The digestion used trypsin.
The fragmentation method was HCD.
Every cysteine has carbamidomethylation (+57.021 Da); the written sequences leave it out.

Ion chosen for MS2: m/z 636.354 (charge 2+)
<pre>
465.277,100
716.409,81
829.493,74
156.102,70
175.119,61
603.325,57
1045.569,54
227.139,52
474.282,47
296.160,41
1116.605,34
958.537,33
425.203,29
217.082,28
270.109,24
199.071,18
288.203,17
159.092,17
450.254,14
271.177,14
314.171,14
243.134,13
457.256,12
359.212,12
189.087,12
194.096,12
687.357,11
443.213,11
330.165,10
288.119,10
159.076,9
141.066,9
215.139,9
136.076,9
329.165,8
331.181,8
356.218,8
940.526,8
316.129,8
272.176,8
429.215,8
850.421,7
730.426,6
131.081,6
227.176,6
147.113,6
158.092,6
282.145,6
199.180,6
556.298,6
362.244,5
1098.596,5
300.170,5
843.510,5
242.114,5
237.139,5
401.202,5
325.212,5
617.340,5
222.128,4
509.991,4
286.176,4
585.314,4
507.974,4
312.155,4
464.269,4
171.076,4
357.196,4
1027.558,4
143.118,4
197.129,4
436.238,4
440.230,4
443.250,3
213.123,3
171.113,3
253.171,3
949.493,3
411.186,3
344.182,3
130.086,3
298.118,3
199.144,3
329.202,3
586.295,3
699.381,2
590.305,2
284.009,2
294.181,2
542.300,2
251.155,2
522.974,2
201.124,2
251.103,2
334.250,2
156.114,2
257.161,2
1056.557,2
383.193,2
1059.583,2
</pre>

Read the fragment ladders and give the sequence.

Taking the precursor at m/z 636.354 with its charge of 2+, we get a neutral mass of 1270.693 Da.

y series, read from the C-terminus, beginning at water plus a proton (19.018):
y1 175.119: +156.101 = R
y2 288.203: +113.084 = L/I
y3 474.282: +186.079 = W
y4 603.325: +129.043 = E
y5 716.409: +113.084 = L/I
y6 829.493: +113.084 = L/I
y7 958.537: +129.044 = E
y8 1045.569: +87.032 = S
y9 1116.605: +71.036 = A
From: last y ion; to: whole peptide (MH+); difference: 155.10 = L/I with the terminal +42.01

b-ion series, N-terminus onward, starting at 1.007 (a proton):
b1 156.102: +155.095 = L/I with the terminal +42.01
b2 227.139: +71.037 = A
b3 314.171: +87.032 = S
b4 443.213: +129.042 = E
b5 556.298: +113.085 = L/I

The peptide matched here is (+42.01)-LASELLEWIR; its mass is calculated as 1270.692 Da. Note that the steps do not separate L from I.

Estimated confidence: 99%
Peak assignments: y1 (175.119); y2 (288.203); y3 (474.282); y4 (603.325); y5 (716.409); y6 (829.493); y7 (958.537); y8 (1045.569); y9 (1116.605); b1 (156.102); b2 (227.139); b3 (314.171); b4 (443.213); b5 (556.298); y1-NH3 (158.092); y2-NH3 (271.177); y3-NH3 (457.256); y4-H2O (585.314); y4-NH3 (586.295); y5-NH3 (699.381); y7-H2O (940.526); y8-H2O (1027.558); y9-H2O (1098.596); b3-H2O (296.160); b4-H2O (425.203); a2 (199.144); a3 (286.176); int. AS-CO (131.081); int. AS-H2O (141.066); int. AS (159.076); int. SE-CO (189.087); int. SE-H2O (199.071); int. LL-CO (199.180); int. EL-CO (215.139); int. SE (217.082); int. LL (227.176); int. EL (243.134); int. ASE-H2O (270.109); int. WI-CO (272.176); int. ASE (288.119); int. EW-H2O (298.118); int. WI (300.170); int. SEL-H2O (312.155); int. EW (316.129); int. SEL (330.165); int. ELL (356.218); int. ASEL (401.202); int. LEW (429.215); int. SELL (443.250); int. LLEW (542.300); Imm-W (159.092)